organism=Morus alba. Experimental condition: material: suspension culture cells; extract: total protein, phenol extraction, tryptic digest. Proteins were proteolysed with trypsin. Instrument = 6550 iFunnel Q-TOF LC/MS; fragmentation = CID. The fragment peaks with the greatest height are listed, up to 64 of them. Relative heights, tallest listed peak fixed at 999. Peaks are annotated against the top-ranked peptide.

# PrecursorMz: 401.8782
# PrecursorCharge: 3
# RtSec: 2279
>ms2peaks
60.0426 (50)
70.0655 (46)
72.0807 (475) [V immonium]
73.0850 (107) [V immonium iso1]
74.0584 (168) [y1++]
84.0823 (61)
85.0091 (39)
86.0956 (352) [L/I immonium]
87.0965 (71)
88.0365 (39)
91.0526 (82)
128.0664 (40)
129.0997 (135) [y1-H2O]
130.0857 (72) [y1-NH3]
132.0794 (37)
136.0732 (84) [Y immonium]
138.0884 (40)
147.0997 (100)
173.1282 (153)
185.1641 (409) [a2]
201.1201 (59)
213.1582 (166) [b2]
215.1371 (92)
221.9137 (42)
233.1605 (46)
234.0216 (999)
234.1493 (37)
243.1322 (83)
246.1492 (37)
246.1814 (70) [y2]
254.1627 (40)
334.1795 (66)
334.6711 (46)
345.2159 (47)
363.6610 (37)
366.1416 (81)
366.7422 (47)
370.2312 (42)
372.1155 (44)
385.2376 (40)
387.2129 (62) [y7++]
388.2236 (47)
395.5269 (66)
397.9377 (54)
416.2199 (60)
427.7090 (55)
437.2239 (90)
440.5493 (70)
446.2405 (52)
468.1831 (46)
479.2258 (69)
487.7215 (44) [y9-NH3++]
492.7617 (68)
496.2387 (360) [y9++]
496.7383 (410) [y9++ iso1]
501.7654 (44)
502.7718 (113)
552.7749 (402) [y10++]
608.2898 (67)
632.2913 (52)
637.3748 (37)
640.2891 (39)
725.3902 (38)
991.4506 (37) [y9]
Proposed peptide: VICDHLGYGVK [35%]; else something else [65%]